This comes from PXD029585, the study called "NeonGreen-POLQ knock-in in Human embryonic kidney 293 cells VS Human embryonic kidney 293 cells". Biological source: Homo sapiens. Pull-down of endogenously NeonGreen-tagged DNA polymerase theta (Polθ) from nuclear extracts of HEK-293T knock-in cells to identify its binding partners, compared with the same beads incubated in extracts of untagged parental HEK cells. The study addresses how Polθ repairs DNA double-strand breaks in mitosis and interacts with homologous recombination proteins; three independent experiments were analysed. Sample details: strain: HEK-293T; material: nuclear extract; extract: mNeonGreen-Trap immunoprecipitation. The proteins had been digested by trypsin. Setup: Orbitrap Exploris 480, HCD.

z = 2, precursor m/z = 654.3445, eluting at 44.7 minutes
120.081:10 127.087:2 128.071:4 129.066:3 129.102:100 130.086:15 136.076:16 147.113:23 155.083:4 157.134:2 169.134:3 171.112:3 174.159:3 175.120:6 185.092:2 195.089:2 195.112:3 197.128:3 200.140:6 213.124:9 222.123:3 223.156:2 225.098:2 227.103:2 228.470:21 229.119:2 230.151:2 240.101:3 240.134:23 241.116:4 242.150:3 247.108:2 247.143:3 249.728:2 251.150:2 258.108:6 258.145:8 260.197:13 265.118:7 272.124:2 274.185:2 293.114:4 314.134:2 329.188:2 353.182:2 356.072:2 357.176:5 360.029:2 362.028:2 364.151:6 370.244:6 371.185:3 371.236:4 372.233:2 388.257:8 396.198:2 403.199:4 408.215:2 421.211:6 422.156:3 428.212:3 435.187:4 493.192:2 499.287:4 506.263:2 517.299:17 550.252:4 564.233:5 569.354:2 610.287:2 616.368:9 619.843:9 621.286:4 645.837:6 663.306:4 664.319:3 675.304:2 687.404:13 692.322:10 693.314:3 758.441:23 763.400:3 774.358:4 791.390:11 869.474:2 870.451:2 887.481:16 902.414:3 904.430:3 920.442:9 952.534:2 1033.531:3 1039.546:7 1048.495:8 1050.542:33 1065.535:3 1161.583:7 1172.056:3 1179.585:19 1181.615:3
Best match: KEYEAAVEQLK, confident, 99%
PTMs: none | Chemical formula: C58H94N14O20 | Mass error: -1.9 ppm | Matched intensity: 73% | Bonds covered: 10 of 10 | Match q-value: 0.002 | Measured neutral mass: 1306.674 Da | Order taken from the database: none
What each peak is: y(1) at 147.113, y(2) at 260.197, y(3) at 388.257, y(4) at 517.299, y(5) at 616.368, y(6) at 687.404, y(7) at 758.441, y(8) at 887.481, y(9) at 1050.542, y(10) at 1179.585, b(2) at 258.145, b(3) at 421.211, b(4) at 550.252, b(5) at 621.286, b(6) at 692.322, b(7) at 791.390, b(7)^2 at 396.198, b(8) at 920.442, b(9) at 1048.495, b(10) at 1161.583, y(1)-H2O at 129.102, y(1)-NH3 at 130.086, y(3)-H2O at 370.244, y(3)-NH3 at 371.236, y(4)-H2O at 499.287, y(8)-H2O at 869.474, y(8)-NH3 at 870.451, y(9)-NH3 at 1033.531, b(2)-H2O at 240.134, b(2)-NH3 at 241.116, b(3)-H2O at 403.199, b(6)-NH3 at 675.304, b(7)-NH3 at 774.358, b(8)-H2O at 902.414, a(2) at 230.151, a(7) at 763.400, precursor-NH3^2 at 645.837, internal AV at 171.112, internal VE at 229.119, internal QL at 242.150, internal EQ at 258.108, internal EY-CO at 265.118, internal EAA at 272.124, internal EY at 293.114, internal VEQ at 357.176, internal YEA at 364.151, internal EYE at 422.156, internal AVEQ at 428.212, internal YEAA at 435.187, internal EYEA at 493.192, imm Y at 136.076